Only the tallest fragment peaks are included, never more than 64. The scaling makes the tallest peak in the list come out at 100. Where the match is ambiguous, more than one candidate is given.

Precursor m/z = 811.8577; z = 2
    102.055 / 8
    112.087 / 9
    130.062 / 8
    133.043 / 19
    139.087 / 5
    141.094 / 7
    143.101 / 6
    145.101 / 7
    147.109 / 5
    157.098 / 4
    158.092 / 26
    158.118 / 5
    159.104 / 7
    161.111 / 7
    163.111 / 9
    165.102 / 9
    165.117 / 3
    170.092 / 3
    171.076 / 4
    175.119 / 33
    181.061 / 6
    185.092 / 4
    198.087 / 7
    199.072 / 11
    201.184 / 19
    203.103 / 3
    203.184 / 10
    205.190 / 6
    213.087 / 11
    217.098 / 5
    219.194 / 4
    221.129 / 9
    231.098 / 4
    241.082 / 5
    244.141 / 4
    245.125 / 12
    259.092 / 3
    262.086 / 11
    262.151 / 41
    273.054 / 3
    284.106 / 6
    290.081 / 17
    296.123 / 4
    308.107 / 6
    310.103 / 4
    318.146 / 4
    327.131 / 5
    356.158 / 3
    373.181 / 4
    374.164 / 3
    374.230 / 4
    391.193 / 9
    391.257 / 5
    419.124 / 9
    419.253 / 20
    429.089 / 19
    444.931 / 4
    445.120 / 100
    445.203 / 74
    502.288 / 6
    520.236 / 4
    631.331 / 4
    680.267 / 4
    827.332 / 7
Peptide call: [+304.2054]-NM[+15.9949]ETFC[+57.0215]EESR [0.99]
Mods: an iTRAQ 8-plex tag on the N-terminus, oxidation on M2 and carbamidomethylation on C6 | Precursor error: -0.7 ppm | Protein: Leucine--tRNA ligase, cytoplasmic (Lars1, Q5PPJ6) | Protein positions: 551-560 | Observed mass: 1621.701 Da | Order not shown by the fragments: M2-T4
Matched peaks:
175.119 → y1
262.151 → y2
391.193 → y3
520.236 → y4
680.267 → y5
827.332 → y6
419.253 → b1
158.092 → y1-NH3
244.141 → y2-H2O
245.125 → y2-NH3
373.181 → y3-H2O
374.164 → y3-NH3
502.288 → b2-CH4SO
631.331 → b3-CH4SO
391.257 → a1
419.124 → internal-C[+57.0215]EE
102.055 → immonium E
112.087 → immonium R-NH3
133.043 → immonium C(cam)

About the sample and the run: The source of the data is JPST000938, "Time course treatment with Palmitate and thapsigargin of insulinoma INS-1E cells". The sample derives from Rattus rattus. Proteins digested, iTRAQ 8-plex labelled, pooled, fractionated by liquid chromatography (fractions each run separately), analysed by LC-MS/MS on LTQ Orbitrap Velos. Experimental condition: material: INS-1E insulinoma cells; strain: INS-1E. Peptides were produced with trypsin as the protease. MS2 spectra: HCD, acquired on LTQ Orbitrap Velos.